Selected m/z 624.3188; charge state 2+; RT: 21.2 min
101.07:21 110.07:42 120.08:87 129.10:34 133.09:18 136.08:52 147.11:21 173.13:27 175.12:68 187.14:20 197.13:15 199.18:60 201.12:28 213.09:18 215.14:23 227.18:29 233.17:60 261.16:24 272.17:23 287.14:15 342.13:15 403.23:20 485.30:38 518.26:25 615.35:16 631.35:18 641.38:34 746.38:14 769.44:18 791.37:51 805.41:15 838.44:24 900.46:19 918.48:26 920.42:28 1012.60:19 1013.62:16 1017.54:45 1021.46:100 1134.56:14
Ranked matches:
* LLTEC(cam)LDLDR (very strong)
Modifications: carbamidomethylation on C5 | Precursor mass error: +0.2 ppm | Protein: NodB homology domain-containing protein (VC_0239, Q9KVA7) | Taxon: Vibrio cholerae
Assignments: 175.12 (y1) | 403.23 (y3) | 518.26 (y4) | 791.37 (y6) | 920.42 (y7) | 1021.46 (y8) | 1134.56 (y9) | 227.18 (b2) | 199.18 (a2)

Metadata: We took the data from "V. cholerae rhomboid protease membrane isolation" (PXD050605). organism=Vibrio cholerae O1 biovar El Tor str. N16961. Proteins were cut into peptides with trypsin. MS used: Orbitrap Fusion Lumos.